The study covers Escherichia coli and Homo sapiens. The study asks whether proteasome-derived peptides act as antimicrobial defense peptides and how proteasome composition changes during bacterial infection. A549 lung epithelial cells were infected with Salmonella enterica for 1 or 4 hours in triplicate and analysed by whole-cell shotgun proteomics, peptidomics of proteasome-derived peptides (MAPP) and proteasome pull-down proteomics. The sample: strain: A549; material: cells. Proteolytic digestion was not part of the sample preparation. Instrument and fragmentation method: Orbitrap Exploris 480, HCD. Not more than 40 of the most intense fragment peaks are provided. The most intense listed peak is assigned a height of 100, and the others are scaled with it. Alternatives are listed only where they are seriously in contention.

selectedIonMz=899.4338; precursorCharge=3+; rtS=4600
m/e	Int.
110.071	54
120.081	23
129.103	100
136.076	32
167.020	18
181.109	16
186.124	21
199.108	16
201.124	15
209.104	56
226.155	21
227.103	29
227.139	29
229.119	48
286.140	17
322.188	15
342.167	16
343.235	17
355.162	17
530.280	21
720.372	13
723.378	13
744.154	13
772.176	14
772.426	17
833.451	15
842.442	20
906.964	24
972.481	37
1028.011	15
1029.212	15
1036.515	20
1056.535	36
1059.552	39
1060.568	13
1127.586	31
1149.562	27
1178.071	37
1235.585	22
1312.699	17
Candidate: (ac)-ALDGPEQMELEEGKAGSGLRQYYL
Match confidence: 90%
Mods: acetylation on the N-terminus
Chemical formula: C117H182N30O41S
Mass error: -0.1 ppm
Bond coverage: 9 of 23
Protein match: 26S proteasome regulatory subunit 8 (PSMC5, P62195)
Taxon: Homo sapiens
Order not fixed by the main ion series: A1-L2, P5-E6, L10-E12, G13-K14, A15-L24
What each peak is:
| m/z | ion |
|---|---|
| 1127.586 | y10 |
| 1312.699 | y12 |
| 842.442 | y15++ |
| 906.964 | y16++ |
| 972.481 | y17++ |
| 1036.515 | y18++ |
| 1149.562 | y20++ |
| 1178.071 | y21++ |
| 1235.585 | y22++ |
| 227.139 | b2 |
| 342.167 | b3 |
| 286.140 | internal-LDG |
| 355.162 | internal-PEQ |
| 136.076 | Imm-Y |